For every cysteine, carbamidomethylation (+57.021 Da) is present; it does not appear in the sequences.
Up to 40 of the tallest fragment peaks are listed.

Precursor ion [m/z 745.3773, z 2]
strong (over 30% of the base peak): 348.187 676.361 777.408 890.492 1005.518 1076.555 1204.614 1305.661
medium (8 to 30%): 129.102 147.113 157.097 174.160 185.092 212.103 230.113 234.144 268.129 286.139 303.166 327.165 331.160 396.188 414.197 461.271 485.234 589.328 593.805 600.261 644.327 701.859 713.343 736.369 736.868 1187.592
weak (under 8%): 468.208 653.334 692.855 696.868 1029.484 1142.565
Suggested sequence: SPTQADITSQINSK (0.99)
PTMs: none
Formula: C61H104N18O25
Calculated mass: 1488.7420 Da
Precursor mass error: -1.3 ppm
Explained intensity: 96%
Labelled peaks: 1076.555 (y10), 1005.518 (y9), 777.408 (y7), 348.187 (y3), 890.492 (y8), 1305.661 (y12), 676.361 (y6), 1204.614 (y11), 157.097 (a2), 185.092 (b2), 701.859 (y13++), 414.197 (b4), 230.113 (internal TQ), 1187.592 (y11-NH3), 129.102 (y1-H2O), 736.868 (p-NH3++), 286.139 (b3), 600.261 (b6), 485.234 (b5), 461.271 (y4), 234.144 (y2), 268.129 (b3-H2O), 713.343 (b7), 396.188 (b4-H2O), 736.369 (p-H2O++), 327.165 (internal PTQ), 331.160 (y3-NH3), 644.327 (y12-H2O++), 593.805 (y11-H2O++), 589.328 (y5), 212.103 (internal TQ-H2O), 147.113 (y1), 692.855 (y13-H2O++), 468.208 (b5-NH3), 653.334 (y12++), 1029.484 (b10), 1142.565 (b11)

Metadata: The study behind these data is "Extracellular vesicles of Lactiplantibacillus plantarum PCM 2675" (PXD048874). Experimental condition: organism: Lactiplantibacillus plantarum; strain: PCM 2675; material: extracellular vesicles; medium: MRS agar. The proteins underwent trypsin digestion. MS used: Q Exactive HF.